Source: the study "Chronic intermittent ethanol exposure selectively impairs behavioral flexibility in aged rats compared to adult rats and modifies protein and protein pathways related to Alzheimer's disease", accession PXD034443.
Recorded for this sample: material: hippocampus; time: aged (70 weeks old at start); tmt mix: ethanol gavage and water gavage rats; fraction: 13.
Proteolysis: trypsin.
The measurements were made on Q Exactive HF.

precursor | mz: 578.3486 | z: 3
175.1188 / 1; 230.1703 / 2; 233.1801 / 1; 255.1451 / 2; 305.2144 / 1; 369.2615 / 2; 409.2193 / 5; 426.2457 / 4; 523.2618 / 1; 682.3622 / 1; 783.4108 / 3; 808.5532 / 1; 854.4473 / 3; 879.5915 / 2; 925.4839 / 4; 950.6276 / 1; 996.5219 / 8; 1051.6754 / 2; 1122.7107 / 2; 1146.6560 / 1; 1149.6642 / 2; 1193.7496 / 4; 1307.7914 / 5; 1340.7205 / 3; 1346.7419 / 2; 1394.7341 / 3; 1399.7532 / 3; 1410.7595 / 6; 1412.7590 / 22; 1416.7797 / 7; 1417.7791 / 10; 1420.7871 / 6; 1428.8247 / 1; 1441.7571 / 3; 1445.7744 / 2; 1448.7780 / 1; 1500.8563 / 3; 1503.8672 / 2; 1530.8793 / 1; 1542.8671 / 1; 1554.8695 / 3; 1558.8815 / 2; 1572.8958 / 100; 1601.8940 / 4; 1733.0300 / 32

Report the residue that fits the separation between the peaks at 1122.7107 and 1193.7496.
The two peaks differ by 71.0389; this matches alanine (A), residue mass 71.0371.

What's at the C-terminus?
Arginine, written R.

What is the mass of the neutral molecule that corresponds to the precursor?
Subtract 1.00728 from the m/z and multiply the result by 3: 1732.024 Da.

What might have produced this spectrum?
#1 [TMTpro]-K[TMTpro]AAATAANPGPR 0.99

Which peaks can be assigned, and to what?
175.1188 y1 | 255.1451 y2-NH3 | 305.2144 intact tag | 369.2615 b1²⁺ | 409.2193 y4-NH3 | 426.2457 y4 | 523.2618 y5-NH3 | 682.3622 y7 | 783.4108 y8 | 808.5532 b2 | 854.4473 y9 | 879.5915 b3 | 925.4839 y10 | 950.6276 b4 | 996.5219 y11 | 1051.6754 b5 | 1122.7107 b6 | 1193.7496 b7 | 1307.7914 b8 | 1733.0300 p

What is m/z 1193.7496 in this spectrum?
Peak at m/z 1193.7496, assigned b7: the first 7 residues (KAAATAA), charge 1+.

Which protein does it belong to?
Centrosomal protein 170B (Cep170b, D4A1G8), residues 1207 to 1218.

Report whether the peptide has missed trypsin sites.
The peptide has 1, after K1.